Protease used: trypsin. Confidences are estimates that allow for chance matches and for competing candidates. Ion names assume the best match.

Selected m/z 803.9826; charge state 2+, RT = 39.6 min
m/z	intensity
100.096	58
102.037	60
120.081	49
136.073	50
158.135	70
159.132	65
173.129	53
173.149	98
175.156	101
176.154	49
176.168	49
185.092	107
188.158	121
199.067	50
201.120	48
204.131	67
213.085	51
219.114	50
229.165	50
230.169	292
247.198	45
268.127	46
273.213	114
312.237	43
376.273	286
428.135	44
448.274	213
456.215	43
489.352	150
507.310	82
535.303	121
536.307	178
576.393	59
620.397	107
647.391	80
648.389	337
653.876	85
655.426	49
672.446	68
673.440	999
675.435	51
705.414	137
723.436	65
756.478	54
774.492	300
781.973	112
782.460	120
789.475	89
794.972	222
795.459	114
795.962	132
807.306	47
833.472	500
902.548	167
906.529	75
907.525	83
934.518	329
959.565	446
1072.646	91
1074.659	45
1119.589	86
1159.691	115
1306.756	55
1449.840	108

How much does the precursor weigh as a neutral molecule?
Mass (neutral) 1605.951 Da, computed as (m/z − 1.00728) × 2.

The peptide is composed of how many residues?
It contains 11 residues.

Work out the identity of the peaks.
120.081 imm. F, 185.092 int. PS, 230.169 intact tag, 273.213 a1, 376.273 y1, 448.274 b2, 489.352 y2, 507.310 a3, 535.303 b3, 576.393 y3, 620.397 a4, 648.389 b4, 653.876 y10 2+, 655.426 y4-H2O, 673.440 y4, 705.414 b5, 756.478 y5-H2O, 774.492 y5, 794.972 parent-H2O 2+, 795.459 parent-NH3 2+, 795.962 parent-NH3 2+ isotope, 833.472 b6, 902.548 y6, 934.518 b7, 959.565 y7, 1072.646 y8, 1159.691 y9, 1306.756 y10

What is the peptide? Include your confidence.
1. [TMT6plex]-AFSLGQTPSIK[TMT6plex] (near certain, 99%)

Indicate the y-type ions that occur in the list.
y1, y2, y3, y4, y5, y6, y7, y8, y9 and y10.

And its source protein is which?
F-ATPase gamma subunit (HaLaN_09492, A0A699YWJ4, Haematococcus lacustris), residues 174 to 184; number of other genes with the same peptide: 1.

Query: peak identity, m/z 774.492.
It is y5 at m/z 774.492: the last 5 residues (TPSIK), charge 1+.

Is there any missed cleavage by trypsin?
No.